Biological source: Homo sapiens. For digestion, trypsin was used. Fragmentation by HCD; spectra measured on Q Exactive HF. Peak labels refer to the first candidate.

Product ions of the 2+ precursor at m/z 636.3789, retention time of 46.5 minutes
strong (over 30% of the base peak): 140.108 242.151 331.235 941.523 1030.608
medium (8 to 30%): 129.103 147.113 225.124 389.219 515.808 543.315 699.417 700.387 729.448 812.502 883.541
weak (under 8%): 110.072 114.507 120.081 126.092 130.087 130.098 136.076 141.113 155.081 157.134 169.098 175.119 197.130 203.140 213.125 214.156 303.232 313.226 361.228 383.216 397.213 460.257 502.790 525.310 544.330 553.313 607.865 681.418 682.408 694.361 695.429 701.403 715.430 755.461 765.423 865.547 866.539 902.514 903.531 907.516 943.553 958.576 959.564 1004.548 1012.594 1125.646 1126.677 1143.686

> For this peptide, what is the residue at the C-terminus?
Lysine [K].

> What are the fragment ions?
147.113: y_1+ +K; 331.235: y_2+ +K[+56.0262]; 543.315: y_4+ +PD; 699.417: y_5+ +R; 812.502: y_6+ +I; 883.541: y_7+ +A; 1030.608: y_8+ +F; 515.808: y_8++; 607.865: y_9++ +K[+56.0262]; 242.151: b_2+ +GK[+56.0262]; 389.219: b_3+ +F; 460.257: b_4+ +A; 729.448: b_6+ +IR; 941.523: b_8+ +PD; 1125.646: b_9+ +K[+56.0262]; 129.103: y_1-H2O+; 130.087: y_1-NH3+; 313.226: y_2-H2O+; 525.310: y_4-H2O+; 1012.594: y_8-H2O+; 225.124: b_2-NH3+; 214.156: a_2+; 361.228: a_3+; 553.313: RPDK[+56.0262] internal; 120.081: F immonium

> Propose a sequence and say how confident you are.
{"GK[+56.0262]FAIRPDK[+56.0262]K": "90%"}

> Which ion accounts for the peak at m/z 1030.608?
At m/z 1030.608: y_8+, corresponding to the last 8 residues (FAIRPDKK), charge 1+.

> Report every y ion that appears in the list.
y1, y2, y4, y5, y6, y7, y8 and y9.

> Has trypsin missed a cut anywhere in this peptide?
There are none.

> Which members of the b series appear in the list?
b2, b3, b4, b6, b8 and b9.